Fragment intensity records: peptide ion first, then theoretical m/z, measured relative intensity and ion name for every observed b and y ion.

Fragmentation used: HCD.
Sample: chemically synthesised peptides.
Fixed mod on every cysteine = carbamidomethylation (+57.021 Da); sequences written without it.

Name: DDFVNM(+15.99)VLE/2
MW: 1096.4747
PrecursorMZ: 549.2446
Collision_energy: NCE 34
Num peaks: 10
148.06 100 y1
231.06 15 b2
261.14 31 y2
378.13 18 b3
477.20 6 b4
507.25 1 y4
591.24 9 b5
621.29 2 y5
738.28 22 b6
837.34 4 b7

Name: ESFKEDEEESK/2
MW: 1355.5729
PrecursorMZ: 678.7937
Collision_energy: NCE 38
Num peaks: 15
147.11 41 y1
217.08 24 b2
234.14 100 y2
363.19 12 y3
492.23 19 y4
497.22 20 y8²⁺
570.76 9 y9²⁺
621.27 25 y5
621.29 25 b5
736.30 42 y6
736.31 42 b6
865.34 86 y7
865.36 86 b7
993.44 42 y8
1140.51 15 y9

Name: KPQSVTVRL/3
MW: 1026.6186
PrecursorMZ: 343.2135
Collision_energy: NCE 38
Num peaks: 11
132.10 6 y1
177.61 4 b3²⁺
226.15 43 b2
288.20 25 y2
294.20 2 y5²⁺
354.21 21 b3
387.27 52 y3
441.25 38 b4
488.32 100 y4
540.31 5 b5
587.39 2 y5

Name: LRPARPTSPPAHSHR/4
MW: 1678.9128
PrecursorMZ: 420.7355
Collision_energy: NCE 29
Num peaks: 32
156.59 1 y2²⁺
175.12 22 y1
200.11 4 y3²⁺
268.64 31 y4²⁺
270.19 5 b2
297.70 14 b5²⁺
312.18 10 y2
326.19 1 b9³⁺
352.68 1 y6²⁺
362.85 2 y10³⁺
396.75 2 b7²⁺
399.21 70 y3
401.21 9 y7²⁺
427.91 13 b12³⁺
438.28 1 b4
440.26 71 b8²⁺
444.73 4 y8²⁺
456.92 6 b13³⁺
470.92 19 y13³⁺
488.79 1 b9²⁺
495.25 1 y9²⁺
502.61 5 b14³⁺
536.27 20 y4
543.78 4 y10²⁺
572.83 100 b11²⁺
607.31 7 y5
641.36 6 b12²⁺
684.88 4 b13²⁺
704.36 5 y6
801.41 1 y7
888.44 1 y8
989.49 1 y9

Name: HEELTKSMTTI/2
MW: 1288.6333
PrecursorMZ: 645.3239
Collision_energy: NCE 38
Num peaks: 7
132.10 18 y1
233.15 56 y2
267.11 100 b2
396.15 31 b3
509.24 37 b4
610.28 22 b5
738.38 11 b6

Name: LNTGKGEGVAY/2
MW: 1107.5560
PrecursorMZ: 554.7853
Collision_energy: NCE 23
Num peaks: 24
182.08 86 y1
228.13 48 b2
253.12 100 y2
329.18 11 b3
350.68 1 b7²⁺
352.19 1 y3
379.20 1 b8²⁺
386.20 1 b4
409.21 3 y4
428.73 15 b9²⁺
464.25 37 b10²⁺
498.24 5 y10²⁺
514.30 3 b5
538.25 1 y5
571.32 1 b6
595.27 2 y6
700.36 12 b7
723.37 2 y7
757.38 5 b8
780.39 16 y8
856.45 60 b9
881.44 49 y9
927.49 47 b10
995.48 9 y10

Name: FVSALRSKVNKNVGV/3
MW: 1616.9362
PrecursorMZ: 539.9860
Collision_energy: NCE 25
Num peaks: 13
118.09 6 y1
175.11 2 y2
247.14 14 b2
334.18 2 b3
494.80 2 b9²⁺
607.37 8 y11²⁺
630.36 2 y6
642.89 6 y12²⁺
686.41 100 y13²⁺
722.43 4 b13²⁺
729.43 2 y7
735.94 11 y14²⁺
750.94 7 b14²⁺

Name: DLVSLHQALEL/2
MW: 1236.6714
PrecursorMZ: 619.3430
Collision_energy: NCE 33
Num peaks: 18
132.10 57 y1
229.12 100 b2
261.14 7 y2
328.19 14 b3
374.23 2 y3
397.21 12 b7²⁺
415.22 5 b4
432.73 5 b8²⁺
528.30 2 b5
665.36 20 b6
710.38 8 y6
793.42 37 b7
823.47 2 y7
864.46 77 b8
910.50 13 y8
977.54 28 b9
1009.57 9 y9
1106.58 14 b10

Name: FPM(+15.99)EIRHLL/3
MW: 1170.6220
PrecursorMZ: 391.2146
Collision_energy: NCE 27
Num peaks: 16
132.10 9 y1
245.13 2 b2
245.19 8 y2
326.22 6 y5²⁺
382.24 4 y3
390.74 3 y6²⁺
395.70 2 b6²⁺
464.26 15 y7²⁺
512.78 100 y8²⁺
520.77 1 b8²⁺
521.21 1 b4
538.35 8 y4
651.43 11 y5
780.47 18 y6
790.39 3 b6
927.51 11 y7

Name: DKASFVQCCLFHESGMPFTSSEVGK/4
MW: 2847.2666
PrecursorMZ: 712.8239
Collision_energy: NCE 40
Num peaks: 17
147.11 100 y1
204.13 75 y2
244.13 75 b2
303.20 53 y3
315.17 21 b3
432.25 16 y4
476.24 22 y9²⁺
519.28 39 y5
549.27 20 b5
606.31 65 y6
648.34 19 b6
707.36 87 y7
776.39 12 b7
811.86 13 b13²⁺
854.43 38 y8
883.88 28 b15²⁺
951.48 26 y9

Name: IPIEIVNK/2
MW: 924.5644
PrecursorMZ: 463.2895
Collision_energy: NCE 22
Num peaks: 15
147.11 1 y1
211.14 7 b2
261.16 1 y2
324.23 1 b3
358.22 2 y6²⁺
360.22 1 y3
406.75 100 y7²⁺
453.27 2 b4
473.31 2 y4
566.35 1 b5
602.35 7 y5
665.42 1 b6
715.43 12 y6
779.47 1 b7
812.49 15 y7

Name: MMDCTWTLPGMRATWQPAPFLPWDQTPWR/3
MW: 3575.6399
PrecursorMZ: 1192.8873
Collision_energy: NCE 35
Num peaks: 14
175.12 21 y1
263.09 12 b2
378.12 22 b3
458.25 23 y3
543.26 10 y8²⁺
687.36 65 y5
1085.52 100 y8
1198.60 9 y9
1269.63 46 y21²⁺
1326.17 17 y22²⁺
1376.69 21 y23²⁺
1442.72 50 y11
1469.73 14 y24²⁺
1610.81 22 y13